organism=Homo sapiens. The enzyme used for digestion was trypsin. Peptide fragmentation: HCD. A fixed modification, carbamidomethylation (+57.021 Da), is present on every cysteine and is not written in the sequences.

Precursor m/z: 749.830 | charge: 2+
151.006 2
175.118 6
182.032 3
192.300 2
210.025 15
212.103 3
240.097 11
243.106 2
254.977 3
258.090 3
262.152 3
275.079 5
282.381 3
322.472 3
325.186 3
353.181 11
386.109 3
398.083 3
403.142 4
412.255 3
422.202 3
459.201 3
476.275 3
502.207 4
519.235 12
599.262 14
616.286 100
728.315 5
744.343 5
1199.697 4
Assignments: y1+ +R (175.12), y2+ +S (262.15), y4+ +PC (519.24), y5+ +P (616.29), y6+ +Q (744.34), b2+ +(-17.03)-QQ (240.10), b3+ +I (353.18), y4-NH3+ (502.21), y5-NH3+ (599.26), a2+ (212.10), a3+ (325.19), int(NQ) (243.11), int(PC) (258.09), int(CN) (275.08)
Top hit: (-17.03)-QQICNQQPPCSR
Probability: 0.99
Modified residues: cyclisation to pyroglutamate on the N-terminus
Formula: C59H95N21O21S2
Protein: Zinc finger CCCH-type antiviral protein 1 (ZC3HAV1, Q7Z2W4)
Protein positions: 159-170
Organism: Homo sapiens
Precursor neutral mass: 1497.645 Da